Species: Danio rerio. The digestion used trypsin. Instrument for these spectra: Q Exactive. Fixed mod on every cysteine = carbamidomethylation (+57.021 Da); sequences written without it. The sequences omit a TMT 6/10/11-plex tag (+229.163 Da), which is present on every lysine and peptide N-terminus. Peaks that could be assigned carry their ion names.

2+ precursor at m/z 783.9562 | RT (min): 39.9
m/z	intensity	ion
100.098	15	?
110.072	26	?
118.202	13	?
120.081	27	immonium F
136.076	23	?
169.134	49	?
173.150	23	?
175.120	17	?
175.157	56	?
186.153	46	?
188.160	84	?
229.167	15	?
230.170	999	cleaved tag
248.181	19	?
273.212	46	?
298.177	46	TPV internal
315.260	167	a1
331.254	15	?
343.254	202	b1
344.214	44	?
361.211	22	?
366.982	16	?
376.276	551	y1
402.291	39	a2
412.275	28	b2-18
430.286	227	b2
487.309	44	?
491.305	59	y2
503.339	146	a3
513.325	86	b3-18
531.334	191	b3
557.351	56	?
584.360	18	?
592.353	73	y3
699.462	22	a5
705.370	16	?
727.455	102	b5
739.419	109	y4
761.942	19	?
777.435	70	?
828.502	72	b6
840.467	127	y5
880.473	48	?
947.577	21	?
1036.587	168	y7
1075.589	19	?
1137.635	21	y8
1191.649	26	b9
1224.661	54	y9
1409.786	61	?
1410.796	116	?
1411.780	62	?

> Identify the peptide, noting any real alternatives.
LSTPVTFTDK [very strong, 99%]

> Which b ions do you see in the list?
b1, b2, b3, b5, b6 and b9.

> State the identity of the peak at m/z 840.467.
m/z: 840.467 | Ion: y5 | Description: the last 5 residues (TFTDK), charge 1+

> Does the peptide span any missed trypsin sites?
No missed sites.

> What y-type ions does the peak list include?
y1, y2, y3, y4, y5, y7, y8 and y9.